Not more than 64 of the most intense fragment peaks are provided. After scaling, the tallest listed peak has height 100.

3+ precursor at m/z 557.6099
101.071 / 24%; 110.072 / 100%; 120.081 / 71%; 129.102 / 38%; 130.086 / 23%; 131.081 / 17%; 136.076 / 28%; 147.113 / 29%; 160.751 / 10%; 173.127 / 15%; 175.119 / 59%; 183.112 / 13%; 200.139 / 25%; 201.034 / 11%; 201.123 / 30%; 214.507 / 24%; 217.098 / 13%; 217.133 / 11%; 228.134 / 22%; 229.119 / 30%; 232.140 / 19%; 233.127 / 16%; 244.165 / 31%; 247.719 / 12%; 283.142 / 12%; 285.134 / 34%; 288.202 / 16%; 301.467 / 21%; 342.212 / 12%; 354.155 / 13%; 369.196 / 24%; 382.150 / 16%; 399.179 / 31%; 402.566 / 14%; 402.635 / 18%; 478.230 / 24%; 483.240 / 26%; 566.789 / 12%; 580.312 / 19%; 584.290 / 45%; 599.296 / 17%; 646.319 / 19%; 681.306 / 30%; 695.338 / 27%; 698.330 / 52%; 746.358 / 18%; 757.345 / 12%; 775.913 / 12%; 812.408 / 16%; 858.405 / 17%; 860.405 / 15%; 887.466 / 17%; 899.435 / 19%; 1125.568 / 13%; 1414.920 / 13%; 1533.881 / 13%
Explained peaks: 175.119: y1 +R, 232.140: y2 +G, 369.196: y3 +H, 483.240: y4 +N, 584.290: y5 +T, 698.330: y6 +N, 1125.568: y10, 399.179: b3 +FNH, 746.358: b6 +FSL, 860.405: b7 +N, 681.306: y6-NH3, 382.150: b3-NH3, 110.072: imm H, 120.081: imm F
Call: FNHFSLNLNTNHGR
Confidence: 99%
Theoretical neutral mass: 1669.8073 Da | Bonds covered: 10 of 13 | Observed mass: 1669.808 Da

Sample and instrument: Sample: Sus scrofa domesticus. The proteins were cleaved with trypsin. The measurements used Q Exactive HF as the mass spectrometer and HCD for fragmentation.